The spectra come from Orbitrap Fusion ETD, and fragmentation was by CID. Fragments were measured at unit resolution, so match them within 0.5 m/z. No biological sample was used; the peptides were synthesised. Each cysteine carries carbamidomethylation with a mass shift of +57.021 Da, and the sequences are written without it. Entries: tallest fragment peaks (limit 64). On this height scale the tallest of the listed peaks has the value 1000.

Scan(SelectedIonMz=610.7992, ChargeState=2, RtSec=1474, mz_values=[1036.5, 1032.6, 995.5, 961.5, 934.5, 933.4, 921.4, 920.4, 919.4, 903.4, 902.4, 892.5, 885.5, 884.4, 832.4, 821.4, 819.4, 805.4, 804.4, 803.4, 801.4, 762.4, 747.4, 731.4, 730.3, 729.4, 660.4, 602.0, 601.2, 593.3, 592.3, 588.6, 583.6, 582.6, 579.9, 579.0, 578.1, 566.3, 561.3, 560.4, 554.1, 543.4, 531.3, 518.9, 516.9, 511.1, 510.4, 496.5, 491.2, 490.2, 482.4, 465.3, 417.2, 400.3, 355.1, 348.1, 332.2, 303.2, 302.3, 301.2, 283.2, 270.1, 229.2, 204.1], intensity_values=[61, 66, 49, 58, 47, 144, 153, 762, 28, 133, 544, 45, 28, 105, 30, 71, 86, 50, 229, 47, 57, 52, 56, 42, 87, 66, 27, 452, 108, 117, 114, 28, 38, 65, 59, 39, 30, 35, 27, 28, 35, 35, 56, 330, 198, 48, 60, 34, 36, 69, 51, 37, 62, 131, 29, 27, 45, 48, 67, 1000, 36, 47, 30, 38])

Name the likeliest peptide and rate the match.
{"TSVEGSEMVPGK": 0.99}

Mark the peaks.
y(2): 204.1
b(3)-H2O: 270.1
y(3)-H2O: 283.2
y(3): 301.2
y(4): 400.3
b(4): 417.2
y(10)++: 516.9
y(5): 531.3
b(6): 561.3
precursor-H2O++: 602.0
y(6): 660.4
y(7)-H2O: 729.4
y(7)-NH3: 730.3
y(7)-NH3 isotope: 731.4
y(7): 747.4
b(8)-H2O: 803.4
y(8): 804.4
y(8) isotope: 805.4
b(8): 821.4
b(9)-H2O: 902.4
b(9)-H2O isotope: 903.4
b(9): 920.4
b(9) isotope: 921.4
y(9): 933.4
y(9) isotope: 934.5
y(10): 1032.6

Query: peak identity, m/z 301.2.
Identity of m/z 301.2: y(3) - the last 3 residues (PGK), charge 1+.

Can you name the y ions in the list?
y2, y3, y4, y5, y6, y7, y8, y9 and y10.